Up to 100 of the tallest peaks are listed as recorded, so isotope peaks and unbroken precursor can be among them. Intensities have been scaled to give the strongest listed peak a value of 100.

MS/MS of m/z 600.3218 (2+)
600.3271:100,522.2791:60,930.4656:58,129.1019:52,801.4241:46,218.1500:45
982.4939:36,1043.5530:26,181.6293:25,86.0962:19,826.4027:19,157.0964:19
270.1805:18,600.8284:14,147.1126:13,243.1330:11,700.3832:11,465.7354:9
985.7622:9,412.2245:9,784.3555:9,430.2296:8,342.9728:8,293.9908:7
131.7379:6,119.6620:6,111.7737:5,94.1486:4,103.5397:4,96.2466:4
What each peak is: [(147.1126, "y1"), (218.1500, "y2"), (430.2296, "y4"), (700.3832, "y6"), (801.4241, "y7"), (930.4656, "y8"), (465.7354, "y8++"), (1043.5530, "y9"), (522.2791, "y9++"), (157.0964, "b2"), (270.1805, "b3"), (982.4939, "b9"), (412.2245, "y4-H2O"), (129.1019, "a2"), (600.3271, "precursor++"), (243.1330, "internal LE"), (86.0962, "L/I immonium"), (600.8284, "precursor++ 13C")]
Possible sequences: {"GVLETNRPDAK": "99%"}
Mass error: -1.3 ppm
Precursor neutral mass: 1198.629 Da
Cleavage: one end was not made by the enzyme
Order taken from the database: G1-V2, N6-R7, P8-D9

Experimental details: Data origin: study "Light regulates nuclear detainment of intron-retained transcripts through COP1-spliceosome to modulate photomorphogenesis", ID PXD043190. The sample derives from Arabidopsis thaliana. The protein sample was treated with trypsin for digestion. Spectra were recorded on Orbitrap Fusion using HCD fragmentation.